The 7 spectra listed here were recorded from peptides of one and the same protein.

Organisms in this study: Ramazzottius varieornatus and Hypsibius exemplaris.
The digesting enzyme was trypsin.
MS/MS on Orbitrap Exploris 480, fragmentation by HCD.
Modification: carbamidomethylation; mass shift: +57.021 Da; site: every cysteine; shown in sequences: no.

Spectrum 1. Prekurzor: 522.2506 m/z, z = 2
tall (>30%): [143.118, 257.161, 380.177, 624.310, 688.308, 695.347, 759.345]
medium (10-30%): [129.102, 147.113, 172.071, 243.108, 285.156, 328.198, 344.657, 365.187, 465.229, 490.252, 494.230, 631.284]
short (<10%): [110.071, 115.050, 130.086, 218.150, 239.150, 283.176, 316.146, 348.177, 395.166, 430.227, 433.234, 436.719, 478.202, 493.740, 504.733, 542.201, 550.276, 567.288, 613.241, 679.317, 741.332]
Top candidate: GGGIAGHEM[Oxidation]AK
Certainty: 99%
Ions assigned:
m/z 110.071: imm H
m/z 115.050: b2
m/z 129.102: y1-H2O
m/z 130.086: y1-NH3
m/z 147.113: y1
m/z 172.071: b3
m/z 218.150: y2
m/z 257.161: a4
m/z 285.156: b4
m/z 316.146: y5++
m/z 344.657: y6++
m/z 348.177: y7-CH4SO++
m/z 365.187: y3
m/z 380.177: y7++
m/z 395.166: internal AGHE
m/z 430.227: y4-CH4SO
m/z 436.719: y8++
m/z 465.229: y9++
m/z 490.252: parent-CH4SO++
m/z 493.740: y10++
m/z 494.230: y4
m/z 550.276: b7
m/z 567.288: y5-CH4SO
m/z 624.310: y6-CH4SO
m/z 631.284: y5
m/z 679.317: b8
m/z 688.308: y6
m/z 695.347: y7-CH4SO
m/z 741.332: y7-H2O
m/z 759.345: y7

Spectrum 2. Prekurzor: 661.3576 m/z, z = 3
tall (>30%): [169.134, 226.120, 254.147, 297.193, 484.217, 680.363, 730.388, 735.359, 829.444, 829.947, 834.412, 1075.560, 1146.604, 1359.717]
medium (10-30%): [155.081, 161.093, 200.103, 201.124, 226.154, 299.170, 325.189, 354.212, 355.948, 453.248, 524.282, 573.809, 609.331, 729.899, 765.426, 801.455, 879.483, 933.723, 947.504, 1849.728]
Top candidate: AGPVGAAVGGVAGALVGHEHQK
Certainty: 99%
Ions assigned:
m/z 155.081: internal GP
m/z 200.103: internal GAA
m/z 226.120: b3
m/z 297.193: a4
m/z 299.170: internal VGAA
m/z 325.189: b4
m/z 453.248: b6
m/z 524.282: b7
m/z 573.809: y11++
m/z 680.363: b9
m/z 729.899: y15++
m/z 735.359: y6
m/z 765.426: y16++
m/z 829.444: y18++
m/z 829.947: y18++ iso1
m/z 834.412: y7
m/z 947.504: y8
m/z 1075.560: y10
m/z 1146.604: y11
m/z 1359.717: y14

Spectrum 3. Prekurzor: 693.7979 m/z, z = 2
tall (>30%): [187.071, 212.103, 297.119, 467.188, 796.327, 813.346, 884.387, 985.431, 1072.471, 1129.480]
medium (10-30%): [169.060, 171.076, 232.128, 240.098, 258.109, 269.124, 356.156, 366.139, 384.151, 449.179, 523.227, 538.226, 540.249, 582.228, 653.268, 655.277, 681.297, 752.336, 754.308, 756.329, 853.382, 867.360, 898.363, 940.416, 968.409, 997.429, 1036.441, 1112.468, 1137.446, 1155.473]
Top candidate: EGAGSTAGTDHGNVN
Certainty: 99%
Ions assigned:
m/z 169.060: b2-H2O
m/z 187.071: b2
m/z 232.128: y2
m/z 240.098: b3-H2O
m/z 258.109: b3
m/z 297.119: b4-H2O
m/z 384.151: b5-H2O
m/z 523.227: y5-NH3
m/z 540.249: y5
m/z 655.277: y6
m/z 756.329: y7
m/z 796.327: y8-NH3
m/z 813.346: y8
m/z 867.360: y9-NH3
m/z 884.387: y9
m/z 968.409: y10-NH3
m/z 985.431: y10
m/z 1072.471: y11
m/z 1112.468: y12-NH3
m/z 1129.480: y12
m/z 1137.446: b13-H2O
m/z 1155.473: b13

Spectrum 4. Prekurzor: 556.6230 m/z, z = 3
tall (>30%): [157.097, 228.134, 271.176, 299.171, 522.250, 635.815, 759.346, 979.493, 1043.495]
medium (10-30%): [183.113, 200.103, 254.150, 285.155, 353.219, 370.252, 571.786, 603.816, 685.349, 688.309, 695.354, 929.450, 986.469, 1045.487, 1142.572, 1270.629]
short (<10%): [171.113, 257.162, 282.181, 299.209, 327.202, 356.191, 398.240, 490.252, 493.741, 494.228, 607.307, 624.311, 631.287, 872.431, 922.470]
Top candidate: VGAAVGAVGGGIAGHEM[Oxidation]AK
Certainty: 99%
Ions assigned:
m/z 157.097: b2
m/z 171.113: internal AV
m/z 200.103: internal GAA
m/z 228.134: b3
m/z 271.176: a4
m/z 285.155: internal GAVG
m/z 299.171: b4
m/z 327.202: internal VGAV
m/z 398.240: b5
m/z 490.252: y11-CH4SO++
m/z 493.741: y10++
m/z 494.228: y4
m/z 522.250: y11++
m/z 571.786: y12++
m/z 603.816: y14-CH4SO++
m/z 607.307: y13++
m/z 624.311: y6-CH4SO
m/z 631.287: y5
m/z 635.815: y14++
m/z 685.349: y15++
m/z 688.309: y6
m/z 759.346: y7
m/z 872.431: y8
m/z 922.470: y10-CH4SO
m/z 929.450: y9
m/z 979.493: y11-CH4SO
m/z 986.469: y10
m/z 1043.495: y11
m/z 1142.572: y12
m/z 1270.629: y14

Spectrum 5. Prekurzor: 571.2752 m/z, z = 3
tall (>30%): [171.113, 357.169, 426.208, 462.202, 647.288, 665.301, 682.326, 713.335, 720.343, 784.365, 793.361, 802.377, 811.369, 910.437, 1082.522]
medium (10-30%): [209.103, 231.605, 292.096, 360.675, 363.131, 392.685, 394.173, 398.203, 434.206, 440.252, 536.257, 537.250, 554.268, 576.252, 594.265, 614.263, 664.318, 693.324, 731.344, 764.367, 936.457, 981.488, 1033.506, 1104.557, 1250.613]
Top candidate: VASGM[Oxidation]PATAVEQQHAAQ
Certainty: 99%
Ions assigned:
m/z 171.113: b2
m/z 209.103: internal HA
m/z 292.096: internal SGM[Oxidation]
m/z 363.131: internal ASGM[Oxidation]
m/z 398.203: b5-CH4SO
m/z 426.208: y4
m/z 434.206: a5
m/z 440.252: internal PATAV
m/z 462.202: b5
m/z 554.268: y5
m/z 665.301: y6-NH3
m/z 682.326: y6
m/z 713.335: b8-H2O
m/z 731.344: b8
m/z 784.365: b9-H2O
m/z 793.361: y7-H2O
m/z 802.377: b9
m/z 811.369: y7
m/z 910.437: y8
m/z 1082.522: y10
m/z 1250.613: y12

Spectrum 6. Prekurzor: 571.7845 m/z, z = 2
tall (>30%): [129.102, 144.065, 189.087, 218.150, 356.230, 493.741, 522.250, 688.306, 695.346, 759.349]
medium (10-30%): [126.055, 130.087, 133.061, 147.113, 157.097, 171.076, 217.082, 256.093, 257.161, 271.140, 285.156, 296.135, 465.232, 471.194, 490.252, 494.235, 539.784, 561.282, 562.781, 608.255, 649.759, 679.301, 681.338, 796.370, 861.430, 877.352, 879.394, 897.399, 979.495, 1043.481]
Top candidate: VGGGIAGHEM[Oxidation]AK
Certainty: 98%
Ions assigned:
m/z 129.102: a2
m/z 130.087: y1-NH3
m/z 147.113: y1
m/z 157.097: b2
m/z 218.150: y2
m/z 271.140: b4
m/z 285.156: internal GGGI
m/z 465.232: y9++
m/z 490.252: y11-CH4SO++
m/z 493.741: y10++
m/z 494.235: y4
m/z 522.250: y11++
m/z 539.784: parent-CH4SO++
m/z 562.781: parent-H2O++
m/z 688.306: y6
m/z 695.346: y7-CH4SO
m/z 759.349: y7
m/z 979.495: y11-CH4SO
m/z 1043.481: y11

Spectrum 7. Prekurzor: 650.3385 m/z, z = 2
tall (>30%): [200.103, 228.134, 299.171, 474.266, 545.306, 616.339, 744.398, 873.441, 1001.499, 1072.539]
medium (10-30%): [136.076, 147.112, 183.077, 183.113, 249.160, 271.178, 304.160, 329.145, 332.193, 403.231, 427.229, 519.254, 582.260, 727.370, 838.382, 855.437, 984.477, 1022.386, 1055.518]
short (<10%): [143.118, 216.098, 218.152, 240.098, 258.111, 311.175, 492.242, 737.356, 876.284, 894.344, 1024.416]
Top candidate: AGVAQQ[Deamidated]QAAAANAK
Certainty: 99%
Ions assigned:
m/z 147.112: y1
m/z 200.103: internal AQ
m/z 218.152: y2
m/z 228.134: b3
m/z 258.111: internal QQ[Deamidated]
m/z 271.178: a4
m/z 299.171: b4
m/z 329.145: internal AQQ[Deamidated]
m/z 332.193: y3
m/z 403.231: y4
m/z 427.229: b5
m/z 474.266: y5
m/z 545.306: y6
m/z 616.339: y7
m/z 727.370: y8-NH3
m/z 737.356: b8-H2O
m/z 744.398: y8
m/z 873.441: y9
m/z 984.477: y10-NH3
m/z 1001.499: y10
m/z 1055.518: y11-NH3
m/z 1072.539: y11

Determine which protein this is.
Glycine zipper domain-containing protein (RvY_13337-1, A0A1D1VW31, Ramazzottius varieornatus).

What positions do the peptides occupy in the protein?
VGAAVGAVGGGIAGHEMAK (47-65), VGGGIAGHEMAK (54-65), GGGIAGHEMAK (55-65), AGVAQQQAAAANAK (70-83), EGAGSTAGTDHGNVN (151-165), AGPVGAAVGGVAGALVGHEHQK (209-230), VASGMPATAVEQQHAAQ (292-308).

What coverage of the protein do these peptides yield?
87 of 314 amino acid residues (28%).